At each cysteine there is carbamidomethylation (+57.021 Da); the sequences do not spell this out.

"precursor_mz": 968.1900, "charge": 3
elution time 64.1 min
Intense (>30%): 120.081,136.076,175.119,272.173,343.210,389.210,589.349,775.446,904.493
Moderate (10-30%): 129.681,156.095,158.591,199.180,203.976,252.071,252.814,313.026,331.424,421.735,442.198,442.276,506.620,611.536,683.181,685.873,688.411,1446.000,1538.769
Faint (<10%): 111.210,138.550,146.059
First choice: IIYFDQILVNVGNFFTLESVFVAPR via the M+1 peak, probability 0.35; alternatively IIYFDQILVNVGN[Deamidated]FFTLESVFVAPR, probability 0.20; alternatively IIYFDQILVN[Deamidated]VGNFFTLESVFVAPR, probability 0.20; alternatively IIYFDQ[Deamidated]ILVNVGNFFTLESVFVAPR, probability 0.10
Source protein: Cerebellin-4 (CBLN4, Q9NTU7)
Precursor neutral mass: 2901.548 Da (M+1 peak)
Peak identities, taking the likeliest candidate: 120.08 imm(F); 136.08 imm(Y); 175.12 y1; 199.18 a2; 272.17 y2; 343.21 y3; 442.28 y4; 589.35 y5; 688.41 y6; 775.45 y7; 904.49 y8

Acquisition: Biological source: Homo sapiens. The protein sample was treated with trypsin for digestion. Method used for fragmentation: HCD.